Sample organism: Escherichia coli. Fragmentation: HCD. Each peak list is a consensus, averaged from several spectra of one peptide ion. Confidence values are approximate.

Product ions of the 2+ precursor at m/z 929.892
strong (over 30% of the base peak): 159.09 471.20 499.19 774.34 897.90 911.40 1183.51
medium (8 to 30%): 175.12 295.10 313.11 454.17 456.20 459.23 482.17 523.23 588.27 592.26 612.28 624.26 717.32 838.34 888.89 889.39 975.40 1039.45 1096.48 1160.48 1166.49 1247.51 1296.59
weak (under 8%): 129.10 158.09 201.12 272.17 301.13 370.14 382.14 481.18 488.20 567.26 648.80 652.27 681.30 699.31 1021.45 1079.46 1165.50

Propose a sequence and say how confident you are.
Q(-17.03)SNWLSGQHGEEGGSM(+15.99)R
Chance of being right: 0.99

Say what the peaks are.
175.12 → y1 +R
523.23 → y5
652.27 → y6 +E
838.34 → y8 +GE
975.40 → y9 +H
488.20 → y9(2+)
1160.48 → y11 +GQ
1247.51 → y12 +S
624.26 → y12(2+)
313.11 → b3 +Q(-17.03)SN
499.19 → b4 +W
612.28 → b5 +L
699.31 → b6 +S
1021.45 → b9 +GQH
158.09 → y1-17
459.23 → y5-64
588.27 → y6-64
717.32 → y7-64
774.34 → y8-64
911.40 → y9-64
456.20 → y9-64(2+)
1039.45 → y10-64
1096.48 → y11-64
1183.51 → y12-64
592.26 → y12-64(2+)
1296.59 → y13-64
295.10 → b3-18
481.18 → b4-18
482.17 → b4-17
681.30 → b6-18
471.20 → a4
897.90 → precursor-64(2+)
201.12 → internal-LS
301.13 → internal-NW
159.09 → imm. W